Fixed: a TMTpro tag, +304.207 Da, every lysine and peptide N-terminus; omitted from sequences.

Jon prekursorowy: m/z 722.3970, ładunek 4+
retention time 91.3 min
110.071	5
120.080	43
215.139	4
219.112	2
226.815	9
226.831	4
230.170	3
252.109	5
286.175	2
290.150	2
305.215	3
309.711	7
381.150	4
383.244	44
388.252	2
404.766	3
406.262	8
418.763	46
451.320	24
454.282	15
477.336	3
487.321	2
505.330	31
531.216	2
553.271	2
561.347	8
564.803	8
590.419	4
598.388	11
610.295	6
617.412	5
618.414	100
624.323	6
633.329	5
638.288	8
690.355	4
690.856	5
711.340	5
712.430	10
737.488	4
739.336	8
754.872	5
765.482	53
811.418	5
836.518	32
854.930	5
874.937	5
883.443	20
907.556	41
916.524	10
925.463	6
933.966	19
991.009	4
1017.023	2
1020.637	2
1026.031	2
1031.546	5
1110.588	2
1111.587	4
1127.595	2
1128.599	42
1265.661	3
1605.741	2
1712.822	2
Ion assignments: 451.32 -> y1; 598.39 -> y2; 712.43 -> y3; 916.52 -> y5; 1031.55 -> y6; 1128.60 -> y7; 564.80 -> y7^2+; 1265.66 -> y8; 633.33 -> y8^2+; 690.36 -> y9^2+; 754.87 -> y10^2+; 811.42 -> y11^2+; 854.93 -> y12^2+; 883.44 -> y13^2+; 933.97 -> y14^2+; 1026.03 -> y16^2+; 406.26 -> b1; 505.33 -> b2; 618.41 -> b3; 765.48 -> b4; 836.52 -> b5; 907.56 -> b6; 1020.64 -> b7; 1110.59 -> y7-H2O; 624.32 -> y8-H2O^2+; 874.94 -> y13-NH3^2+; 925.46 -> y14-NH3^2+; 1017.02 -> y16-H2O^2+; 487.32 -> b2-H2O; 477.34 -> a2; 590.42 -> a3; 737.49 -> a4; 215.14 -> int(LT); 219.11 -> int(FA); 252.11 -> int(NH); 286.18 -> int(ALT); 290.15 -> int(FAA); 381.15 -> int(ENH); 531.22 -> int(PDGFN); 110.07 -> imm. H; 120.08 -> imm. F; 305.22 -> whole tag; 690.86 -> y9^2+ M+1
Peptide matches:
- TVLFAALTGSLENHPDGFNFK - 99%
Modified residues: only the fixed ones | Theoretical neutral mass: 2885.5573 Da | Mass error: +0.6 ppm | Matched intensity: 75%

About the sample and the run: For digestion, trypsin was used. Acquired on Orbitrap Fusion Lumos.